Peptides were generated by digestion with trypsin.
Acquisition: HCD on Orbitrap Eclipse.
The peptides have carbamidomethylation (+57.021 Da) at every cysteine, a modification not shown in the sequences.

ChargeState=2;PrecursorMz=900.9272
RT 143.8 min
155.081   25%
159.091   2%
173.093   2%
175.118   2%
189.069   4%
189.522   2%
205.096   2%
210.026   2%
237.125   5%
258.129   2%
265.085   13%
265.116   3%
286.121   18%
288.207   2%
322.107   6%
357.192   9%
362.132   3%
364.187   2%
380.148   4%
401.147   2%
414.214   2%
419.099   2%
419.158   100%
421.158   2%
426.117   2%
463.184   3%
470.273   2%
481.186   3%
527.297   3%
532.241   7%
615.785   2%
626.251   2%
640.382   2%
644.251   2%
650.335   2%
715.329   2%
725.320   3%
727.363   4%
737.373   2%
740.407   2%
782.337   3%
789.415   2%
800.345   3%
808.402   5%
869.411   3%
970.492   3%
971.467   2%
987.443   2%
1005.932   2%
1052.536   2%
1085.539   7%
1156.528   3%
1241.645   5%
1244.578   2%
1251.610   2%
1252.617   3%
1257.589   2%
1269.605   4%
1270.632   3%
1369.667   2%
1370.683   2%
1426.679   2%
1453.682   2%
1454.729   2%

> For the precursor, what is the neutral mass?
Subtract 1.00728 from the m/z and multiply the result by 2: 1799.840 Da.

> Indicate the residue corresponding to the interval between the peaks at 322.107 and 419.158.
The match is proline (P): gap 97.051, residue mass 97.053.

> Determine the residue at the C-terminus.
Aspartate (D).

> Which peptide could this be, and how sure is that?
{"TYDTYVGIGWLIPGMD": "99%"}

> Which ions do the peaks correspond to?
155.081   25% [int PG]
159.091   2% [imm. W]
173.093   2% [none]
175.118   2% [none]
189.069   4% [int GM]
189.522   2% [none]
205.096   2% [none]
210.026   2% [none]
237.125   5% [a2]
258.129   2% [none]
265.085   13% [y2]
265.116   3% [b2]
286.121   18% [int PGM]
288.207   2% [none]
322.107   6% [y3]
357.192   9% [int IGW]
362.132   3% [b3-H2O]
364.187   2% [int TYV]
380.148   4% [b3]
401.147   2% [y4-H2O]
414.214   2% [int GIGW]
419.099   2% [none]
419.158   100% [y4]
421.158   2% [none]
426.117   2% [none]
463.184   3% [b4-H2O]
470.273   2% [int IGWL]
481.186   3% [b4]
527.297   3% [none]
532.241   7% [y5]
615.785   2% [none]
626.251   2% [b5-H2O]
640.382   2% [none]
644.251   2% [b5]
650.335   2% [none]
715.329   2% [none]
725.320   3% [b6-H2O]
727.363   4% [none]
737.373   2% [none]
740.407   2% [none]
782.337   3% [b7-H2O]
789.415   2% [none]
800.345   3% [b7]
808.402   5% [none]
869.411   3% [none]
970.492   3% [none]
971.467   2% [none]
987.443   2% [none]
1005.932   2% [none]
1052.536   2% [none]
1085.539   7% [none]
1156.528   3% [b10]
1241.645   5% [none]
1244.578   2% [none]
1251.610   2% [b11-H2O]
1252.617   3% [b11-H2O isotope]
1257.589   2% [none]
1269.605   4% [b11]
1270.632   3% [none]
1369.667   2% [none]
1370.683   2% [none]
1426.679   2% [none]
1453.682   2% [none]
1454.729   2% [none]

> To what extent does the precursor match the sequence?
Using the theoretical m/z of 900.9293, one obtains an error of -2.3 ppm.